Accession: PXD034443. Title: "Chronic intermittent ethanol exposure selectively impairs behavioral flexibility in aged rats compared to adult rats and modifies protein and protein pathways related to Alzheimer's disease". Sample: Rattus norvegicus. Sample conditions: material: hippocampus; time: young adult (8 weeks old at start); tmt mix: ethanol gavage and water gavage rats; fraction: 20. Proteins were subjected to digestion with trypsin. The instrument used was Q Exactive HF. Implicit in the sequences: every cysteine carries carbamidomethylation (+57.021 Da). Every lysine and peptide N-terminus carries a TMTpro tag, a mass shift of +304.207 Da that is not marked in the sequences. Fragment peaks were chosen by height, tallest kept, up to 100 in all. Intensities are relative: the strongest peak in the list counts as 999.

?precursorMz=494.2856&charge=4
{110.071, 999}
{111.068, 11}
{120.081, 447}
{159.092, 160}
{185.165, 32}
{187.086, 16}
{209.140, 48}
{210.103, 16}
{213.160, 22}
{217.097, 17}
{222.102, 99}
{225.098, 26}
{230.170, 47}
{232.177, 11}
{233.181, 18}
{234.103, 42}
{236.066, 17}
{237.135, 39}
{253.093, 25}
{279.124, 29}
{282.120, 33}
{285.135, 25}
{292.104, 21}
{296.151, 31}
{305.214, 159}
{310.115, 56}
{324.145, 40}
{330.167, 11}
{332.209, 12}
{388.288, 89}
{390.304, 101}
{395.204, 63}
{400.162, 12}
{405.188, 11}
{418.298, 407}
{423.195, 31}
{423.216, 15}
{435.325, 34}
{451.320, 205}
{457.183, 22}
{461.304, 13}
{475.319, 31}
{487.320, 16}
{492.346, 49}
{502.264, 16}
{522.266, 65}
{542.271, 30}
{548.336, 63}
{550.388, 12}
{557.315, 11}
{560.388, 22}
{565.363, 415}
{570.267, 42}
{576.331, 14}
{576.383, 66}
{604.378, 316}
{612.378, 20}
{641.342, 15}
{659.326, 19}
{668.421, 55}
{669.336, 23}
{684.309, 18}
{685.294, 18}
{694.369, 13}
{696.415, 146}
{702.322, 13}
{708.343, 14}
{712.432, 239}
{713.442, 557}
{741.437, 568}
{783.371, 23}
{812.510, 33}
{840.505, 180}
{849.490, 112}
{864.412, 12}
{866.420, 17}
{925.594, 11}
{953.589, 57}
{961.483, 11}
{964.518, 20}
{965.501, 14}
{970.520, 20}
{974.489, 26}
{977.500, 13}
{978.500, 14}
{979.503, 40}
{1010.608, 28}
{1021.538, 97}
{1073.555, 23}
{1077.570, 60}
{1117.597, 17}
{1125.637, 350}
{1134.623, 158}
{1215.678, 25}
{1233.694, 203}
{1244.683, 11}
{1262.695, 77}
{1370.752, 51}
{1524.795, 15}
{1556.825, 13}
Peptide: IWHVIGDHFNK, high, 99%
PTMs: only the fixed ones
Elemental formula: C81[13C]14H142N20[15N]4O21
Monoisotopic mass: 1973.1132 Da
Cleavages seen: 10 of 10
Protein: Brefeldin A-inhibited guanine nucleotide-exchange protein 2 (Arfgef2, Q7TSU1)
Residues: 1141-1151
Taxon: Rattus norvegicus
Fragment ions:
immonium H	110.071
b3	741.437
a3	713.442
immonium F	120.081
y2	565.363
b1	418.298
b7	1125.637
b2	604.378
y3	712.432
y1	451.320
y8	1233.694
b4	840.505
immonium W	159.092
whole tag	305.214
y7	1134.623
y4	849.490
a1	390.304
y6	1021.538
b8	1262.695
a2	576.383
y2-NH3	548.336
b5	953.589
internal GDH	310.115
y9	1370.752
internal HV-CO	209.140
internal WH	324.145
internal HV	237.135
a4	812.510
internal VI-CO	185.165
internal WH-CO	296.151
b6	1010.608
internal DH-CO	225.098
y8-H2O	1215.678
internal HF	285.135
internal DH	253.093
internal VI	213.160
internal GDHF	457.183
y5	964.518
y7-NH3	1117.597
y6-H2O^2	502.264
internal WHV	423.216
y10	1556.825
internal DHF	400.162
a5	925.594
b8-H2O	1244.683